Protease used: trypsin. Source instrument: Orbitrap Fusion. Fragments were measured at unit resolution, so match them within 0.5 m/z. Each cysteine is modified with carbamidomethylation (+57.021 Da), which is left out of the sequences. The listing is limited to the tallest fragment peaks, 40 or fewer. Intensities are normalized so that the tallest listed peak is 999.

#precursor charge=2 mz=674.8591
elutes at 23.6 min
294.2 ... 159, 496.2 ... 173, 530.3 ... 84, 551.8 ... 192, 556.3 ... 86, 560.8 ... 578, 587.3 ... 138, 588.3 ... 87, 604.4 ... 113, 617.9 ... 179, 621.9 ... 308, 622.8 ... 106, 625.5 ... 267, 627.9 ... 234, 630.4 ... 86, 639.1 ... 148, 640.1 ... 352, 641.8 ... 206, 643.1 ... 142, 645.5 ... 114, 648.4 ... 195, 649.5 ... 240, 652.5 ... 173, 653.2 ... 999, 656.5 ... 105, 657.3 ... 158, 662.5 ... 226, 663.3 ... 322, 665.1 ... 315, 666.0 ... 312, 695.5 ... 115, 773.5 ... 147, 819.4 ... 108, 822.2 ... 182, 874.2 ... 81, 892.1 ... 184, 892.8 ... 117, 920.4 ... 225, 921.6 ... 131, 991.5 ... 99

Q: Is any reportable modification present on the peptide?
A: No, nothing to report.

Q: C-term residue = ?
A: K, lysine.

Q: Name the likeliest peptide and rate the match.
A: VEEAFKDQIAAK, 99%

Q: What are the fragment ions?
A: 530.3 (y5) | 645.5 (y6) | 773.5 (y7) | 920.4 (y8) | 991.5 (y9) | 496.2 (y9 2+) | 560.8 (y10 2+) | 625.5 (y11 2+) | 819.4 (b7) | 921.6 (y8 13C)